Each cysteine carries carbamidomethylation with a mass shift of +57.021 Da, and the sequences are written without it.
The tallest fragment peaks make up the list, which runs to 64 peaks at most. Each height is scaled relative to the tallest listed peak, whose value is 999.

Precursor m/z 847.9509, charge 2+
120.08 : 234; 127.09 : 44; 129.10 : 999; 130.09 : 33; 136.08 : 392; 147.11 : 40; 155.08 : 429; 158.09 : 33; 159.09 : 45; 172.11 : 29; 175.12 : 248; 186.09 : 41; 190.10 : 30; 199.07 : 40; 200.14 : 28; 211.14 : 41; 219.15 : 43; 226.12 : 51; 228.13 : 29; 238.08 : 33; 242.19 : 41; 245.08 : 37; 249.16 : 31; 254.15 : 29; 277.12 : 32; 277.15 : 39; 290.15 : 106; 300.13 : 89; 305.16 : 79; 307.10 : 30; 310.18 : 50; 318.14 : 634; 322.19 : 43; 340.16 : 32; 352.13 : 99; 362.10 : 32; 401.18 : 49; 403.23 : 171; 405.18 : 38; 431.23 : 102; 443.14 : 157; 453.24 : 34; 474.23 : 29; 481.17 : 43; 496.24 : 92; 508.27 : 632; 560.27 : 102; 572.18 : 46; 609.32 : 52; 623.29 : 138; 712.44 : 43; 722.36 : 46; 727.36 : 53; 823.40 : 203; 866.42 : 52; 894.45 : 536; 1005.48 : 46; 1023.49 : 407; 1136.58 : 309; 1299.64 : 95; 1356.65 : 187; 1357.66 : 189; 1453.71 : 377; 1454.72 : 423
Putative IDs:
#1 LKPGYLEATVDWFR | 0.99
Molecular formula: C81H119N19O21
Mass error: +2.6 ppm
Matched intensity: 69%
Cleavages seen: 12 of 13
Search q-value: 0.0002
Taxon: Homo sapiens
Marked peaks:
mz,ion
120.08,imm(F)
127.09,internal-PG-CO
136.08,imm(Y)
155.08,internal-PG
158.09,y_1-NH3+
159.09,imm(W)
175.12,y_1+
242.19,b_2+
249.16,internal-YL-CO
277.15,internal-YL
305.16,y_2-NH3+
318.14,internal-PGY
322.19,y_2+
401.18,internal-VDW
431.23,internal-PGYL
508.27,y_3+
560.27,y_9-NH3++
623.29,y_4+
722.36,y_5+
727.36,y_12++
823.40,y_6+
894.45,y_7+
1005.48,y_8-H2O+
1023.49,y_8+
1136.58,y_9+
1299.64,y_10+
1356.65,y_11+
1357.66,y_11+ 13C
1453.71,y_12+
1454.72,y_12+ 13C

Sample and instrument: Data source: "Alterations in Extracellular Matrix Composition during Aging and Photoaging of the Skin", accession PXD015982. The analysed material came from Homo sapiens. Sample conditions: material: skin, inner arm (sun-protected); extract: cellular fraction (NaCl/CHAPS). The proteins underwent trypsin digestion. Spectra from LTQ Orbitrap Velos.